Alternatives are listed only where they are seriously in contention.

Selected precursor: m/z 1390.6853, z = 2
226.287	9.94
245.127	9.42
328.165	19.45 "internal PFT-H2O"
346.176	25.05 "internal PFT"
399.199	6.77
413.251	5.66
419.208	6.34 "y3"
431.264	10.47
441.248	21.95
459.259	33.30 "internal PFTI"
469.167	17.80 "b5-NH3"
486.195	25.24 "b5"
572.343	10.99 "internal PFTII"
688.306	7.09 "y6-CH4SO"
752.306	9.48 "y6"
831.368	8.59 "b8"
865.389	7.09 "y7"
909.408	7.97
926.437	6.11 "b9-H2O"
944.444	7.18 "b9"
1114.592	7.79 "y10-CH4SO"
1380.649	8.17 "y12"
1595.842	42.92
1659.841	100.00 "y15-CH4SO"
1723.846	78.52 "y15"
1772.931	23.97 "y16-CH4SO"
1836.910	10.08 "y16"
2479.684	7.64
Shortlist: {"DNGQAPFTIIPVFSDLSILGM[Oxidation]EPM[Oxidation]R": "strong, 90%"}
PTMs: oxidation on M21 and oxidation on M24; Formula: C123H194N30O39S2; Calculated monoisotopic mass: 2779.3561 Da; Error: -0.0 ppm; Share of listed intensity explained: 77%; Backbone bonds with an ion: 8 of 24; Source protein: NPC intracellular cholesterol transporter 1 (Npc1, O35604); Position in protein: 197-221; Residues whose order the peaks leave open: D1-A5, P6-T8, P11-F13, S14-I18, G20-E22, P23-R25

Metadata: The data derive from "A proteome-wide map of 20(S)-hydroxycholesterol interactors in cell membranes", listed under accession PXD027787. Species: Mus musculus. Conditions of this sample: strain: NIH3T3; material: cell lysate; extract: biotinylated 20(S)-hydroxycholesterol probe pulldown. Protease used: trypsin. Fragmentation by HCD.